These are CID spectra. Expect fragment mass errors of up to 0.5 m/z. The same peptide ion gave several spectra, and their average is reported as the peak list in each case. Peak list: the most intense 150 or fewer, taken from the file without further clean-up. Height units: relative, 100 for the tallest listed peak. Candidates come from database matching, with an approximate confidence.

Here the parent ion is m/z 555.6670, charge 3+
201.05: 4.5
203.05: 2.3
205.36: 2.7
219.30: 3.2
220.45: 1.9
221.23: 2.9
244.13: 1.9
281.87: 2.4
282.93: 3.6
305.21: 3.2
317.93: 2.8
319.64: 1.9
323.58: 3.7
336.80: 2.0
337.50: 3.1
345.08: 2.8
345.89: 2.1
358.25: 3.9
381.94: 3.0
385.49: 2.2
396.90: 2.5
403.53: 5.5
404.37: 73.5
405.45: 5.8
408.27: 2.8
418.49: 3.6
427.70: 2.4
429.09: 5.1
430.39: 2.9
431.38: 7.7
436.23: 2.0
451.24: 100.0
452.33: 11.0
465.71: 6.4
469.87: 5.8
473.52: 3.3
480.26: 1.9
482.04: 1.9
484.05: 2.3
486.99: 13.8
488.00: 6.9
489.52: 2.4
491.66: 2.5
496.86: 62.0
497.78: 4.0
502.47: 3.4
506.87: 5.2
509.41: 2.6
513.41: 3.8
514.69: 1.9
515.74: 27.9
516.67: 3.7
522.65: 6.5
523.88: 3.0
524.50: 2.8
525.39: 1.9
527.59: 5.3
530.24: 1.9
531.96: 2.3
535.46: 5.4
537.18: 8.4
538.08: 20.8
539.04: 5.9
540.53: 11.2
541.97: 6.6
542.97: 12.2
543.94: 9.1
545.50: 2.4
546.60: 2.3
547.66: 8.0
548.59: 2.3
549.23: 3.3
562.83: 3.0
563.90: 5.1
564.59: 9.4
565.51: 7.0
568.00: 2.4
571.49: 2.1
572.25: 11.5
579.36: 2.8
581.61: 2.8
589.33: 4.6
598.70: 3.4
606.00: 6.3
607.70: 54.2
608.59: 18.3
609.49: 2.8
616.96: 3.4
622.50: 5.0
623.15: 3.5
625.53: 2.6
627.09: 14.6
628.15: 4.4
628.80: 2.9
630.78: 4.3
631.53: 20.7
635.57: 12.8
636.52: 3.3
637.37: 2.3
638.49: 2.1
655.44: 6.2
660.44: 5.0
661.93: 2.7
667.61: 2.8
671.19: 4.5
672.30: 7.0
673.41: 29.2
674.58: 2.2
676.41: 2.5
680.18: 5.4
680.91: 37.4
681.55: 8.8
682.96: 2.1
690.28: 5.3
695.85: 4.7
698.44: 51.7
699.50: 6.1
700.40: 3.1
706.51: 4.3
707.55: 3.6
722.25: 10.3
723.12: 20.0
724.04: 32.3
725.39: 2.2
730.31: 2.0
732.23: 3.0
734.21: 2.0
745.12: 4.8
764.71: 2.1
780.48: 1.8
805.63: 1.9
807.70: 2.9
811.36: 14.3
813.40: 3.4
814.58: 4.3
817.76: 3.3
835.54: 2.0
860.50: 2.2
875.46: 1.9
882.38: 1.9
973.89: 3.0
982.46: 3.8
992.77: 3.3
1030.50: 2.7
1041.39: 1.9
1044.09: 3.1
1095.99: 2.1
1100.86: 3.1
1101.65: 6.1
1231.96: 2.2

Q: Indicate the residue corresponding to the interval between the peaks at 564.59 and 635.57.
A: With a residue mass of 71.04, alanine (A) matches the gap of 70.98.

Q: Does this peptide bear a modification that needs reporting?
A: Yes; an iTRAQ 8-plex tag on the N-terminus and an iTRAQ 8-plex tag on K10.

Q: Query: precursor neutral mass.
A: The m/z less the proton mass (1.00728), all multiplied by 3, is 1663.979 Da.

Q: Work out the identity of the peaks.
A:
564.59,y2+
635.57,y3+
496.86,y6++
547.66,y7++
631.53,y9++
404.37,b1+
572.25,b3+
673.41,b4+
1030.50,b7+
515.74,b7++
1101.65,b8+
607.70,b9++
451.24,y1+ or b6++
405.45,b1+ isotope
636.52,y3+ isotope
674.58,b4+ isotope

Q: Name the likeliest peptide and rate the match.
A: [iTRAQ8plex]-VPATPMEALK[iTRAQ8plex] 0.98

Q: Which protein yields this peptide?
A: Guanosine nucleotide diphosphate dissociation inhibitor 1 (GDI1, Q96254), residues 118 to 127; number of other genes with the same peptide: 1.

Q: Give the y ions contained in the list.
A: y2, y3, y6, y7 and y9.

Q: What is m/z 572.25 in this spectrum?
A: m/z 572.25 is identified as b3+, representing the first 3 residues (VPA), charge 1+.